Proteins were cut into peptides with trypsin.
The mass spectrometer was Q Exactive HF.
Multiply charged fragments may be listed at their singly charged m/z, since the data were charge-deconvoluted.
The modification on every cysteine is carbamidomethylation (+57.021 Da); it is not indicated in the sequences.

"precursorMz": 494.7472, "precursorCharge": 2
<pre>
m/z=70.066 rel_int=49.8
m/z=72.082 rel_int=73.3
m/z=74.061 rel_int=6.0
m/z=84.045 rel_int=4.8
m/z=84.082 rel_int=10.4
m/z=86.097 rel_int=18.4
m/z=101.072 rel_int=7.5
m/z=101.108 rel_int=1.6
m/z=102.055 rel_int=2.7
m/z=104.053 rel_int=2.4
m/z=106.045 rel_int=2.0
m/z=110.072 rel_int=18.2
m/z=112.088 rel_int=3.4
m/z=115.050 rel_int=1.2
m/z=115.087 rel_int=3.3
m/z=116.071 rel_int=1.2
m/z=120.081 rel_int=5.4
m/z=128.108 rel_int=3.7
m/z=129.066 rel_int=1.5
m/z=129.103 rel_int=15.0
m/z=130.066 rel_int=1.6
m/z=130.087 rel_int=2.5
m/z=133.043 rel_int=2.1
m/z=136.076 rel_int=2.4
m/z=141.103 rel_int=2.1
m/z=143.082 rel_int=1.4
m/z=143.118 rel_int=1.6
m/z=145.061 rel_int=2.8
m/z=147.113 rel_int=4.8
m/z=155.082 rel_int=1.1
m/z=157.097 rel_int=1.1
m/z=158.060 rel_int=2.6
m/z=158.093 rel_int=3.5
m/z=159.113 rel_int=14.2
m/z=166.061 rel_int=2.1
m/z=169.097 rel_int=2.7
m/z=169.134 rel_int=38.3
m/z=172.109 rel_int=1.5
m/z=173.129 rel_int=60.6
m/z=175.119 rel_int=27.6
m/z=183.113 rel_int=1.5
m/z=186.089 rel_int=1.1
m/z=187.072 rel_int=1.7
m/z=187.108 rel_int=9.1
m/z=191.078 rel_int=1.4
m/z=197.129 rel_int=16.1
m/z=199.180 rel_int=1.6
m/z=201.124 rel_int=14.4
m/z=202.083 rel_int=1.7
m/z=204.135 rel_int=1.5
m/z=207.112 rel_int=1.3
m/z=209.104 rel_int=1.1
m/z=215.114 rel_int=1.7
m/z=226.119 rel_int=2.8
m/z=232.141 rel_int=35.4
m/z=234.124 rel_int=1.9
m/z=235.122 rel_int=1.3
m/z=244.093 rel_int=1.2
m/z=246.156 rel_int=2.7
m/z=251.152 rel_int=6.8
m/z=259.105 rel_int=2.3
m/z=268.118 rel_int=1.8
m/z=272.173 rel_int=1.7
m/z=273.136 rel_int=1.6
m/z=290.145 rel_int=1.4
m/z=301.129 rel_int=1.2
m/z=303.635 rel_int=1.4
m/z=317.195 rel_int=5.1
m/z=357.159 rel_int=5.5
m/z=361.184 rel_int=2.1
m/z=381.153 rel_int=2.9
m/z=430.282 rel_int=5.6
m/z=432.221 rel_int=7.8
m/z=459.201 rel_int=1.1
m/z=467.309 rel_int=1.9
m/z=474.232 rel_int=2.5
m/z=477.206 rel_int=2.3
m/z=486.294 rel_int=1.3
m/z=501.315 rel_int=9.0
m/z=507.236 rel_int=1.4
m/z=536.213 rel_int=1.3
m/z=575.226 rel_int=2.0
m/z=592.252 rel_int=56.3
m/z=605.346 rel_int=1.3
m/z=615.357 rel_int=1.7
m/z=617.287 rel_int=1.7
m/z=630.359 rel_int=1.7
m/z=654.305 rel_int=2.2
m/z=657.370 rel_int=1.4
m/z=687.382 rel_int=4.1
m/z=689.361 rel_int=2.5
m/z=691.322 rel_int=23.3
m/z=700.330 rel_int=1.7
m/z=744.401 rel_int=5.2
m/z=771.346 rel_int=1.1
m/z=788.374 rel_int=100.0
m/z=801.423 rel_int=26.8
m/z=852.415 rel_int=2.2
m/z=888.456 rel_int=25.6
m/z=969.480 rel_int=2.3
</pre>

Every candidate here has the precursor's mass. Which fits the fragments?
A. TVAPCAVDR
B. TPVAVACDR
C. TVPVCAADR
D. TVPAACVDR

Best fit: C

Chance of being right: 0.99
Matched peaks: 788.374 y7, 72.082 imm(V), 173.129 a2, 592.252 y5, 70.066 imm(P), 169.134 internal VP-CO, 175.119 y1, 691.322 y6, 197.129 internal VP, 201.124 b2, 432.221 y4, 74.061 a1, 357.159 internal PVC, 158.093 y1-NH3, 112.088 imm(R-NH3), 115.087 internal AA-CO, 361.184 y3, 133.043 imm(C(cam)), 575.226 y5-NH3, 187.072 internal AD, 183.113 b2-H2O, 290.145 y2, 143.082 internal AA, 771.346 y7-NH3